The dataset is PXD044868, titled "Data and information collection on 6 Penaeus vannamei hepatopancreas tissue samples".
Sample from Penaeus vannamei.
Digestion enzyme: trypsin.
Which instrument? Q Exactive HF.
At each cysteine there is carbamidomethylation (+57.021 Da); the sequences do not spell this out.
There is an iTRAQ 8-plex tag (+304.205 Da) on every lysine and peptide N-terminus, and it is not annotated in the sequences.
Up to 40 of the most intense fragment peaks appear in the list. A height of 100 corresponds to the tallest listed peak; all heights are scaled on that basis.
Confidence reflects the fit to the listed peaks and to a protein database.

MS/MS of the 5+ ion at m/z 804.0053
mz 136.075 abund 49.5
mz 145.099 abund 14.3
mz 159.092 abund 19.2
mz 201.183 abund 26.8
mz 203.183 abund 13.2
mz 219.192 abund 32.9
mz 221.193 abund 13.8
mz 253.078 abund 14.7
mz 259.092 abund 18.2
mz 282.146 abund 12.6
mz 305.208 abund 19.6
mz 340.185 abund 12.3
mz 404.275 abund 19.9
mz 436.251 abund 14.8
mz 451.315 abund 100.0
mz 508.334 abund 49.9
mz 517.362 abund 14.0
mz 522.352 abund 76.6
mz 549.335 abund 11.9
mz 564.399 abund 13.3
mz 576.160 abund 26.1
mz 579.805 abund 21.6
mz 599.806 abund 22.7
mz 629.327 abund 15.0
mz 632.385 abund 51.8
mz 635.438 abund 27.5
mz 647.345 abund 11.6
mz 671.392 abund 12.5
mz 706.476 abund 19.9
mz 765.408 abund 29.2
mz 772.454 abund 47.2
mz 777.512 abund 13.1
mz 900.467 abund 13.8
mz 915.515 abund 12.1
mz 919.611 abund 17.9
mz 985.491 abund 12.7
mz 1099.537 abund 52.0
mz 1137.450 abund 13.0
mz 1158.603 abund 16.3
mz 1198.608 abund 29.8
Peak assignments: Imm-Y 136.075; int(EE) 259.092; int(PLE) 340.185; b1 436.251; y1 451.315; y2 522.352; b2 549.335; y3 635.438; y4 706.476; b4 765.408; y5 777.512; b6 985.491; b7 1099.537; b8 1198.608
Potential peptides: {"MLTDYGNVPTTVFTPLEYGCCGLSEEAAIAK": "90%"}
Modified residues: only the fixed ones
Formula: C163[13C]14H279N41[15N]2O56S3
Calculated monoisotopic mass: 4014.9878 Da
Bond coverage: 11 of 30
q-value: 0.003
Source protein: thioredoxin-disulfide reductase (NADPH) (C7M84_005499, A0A3R7N326)
Order taken from the database: T3-D4, Y5-G6, P9-E26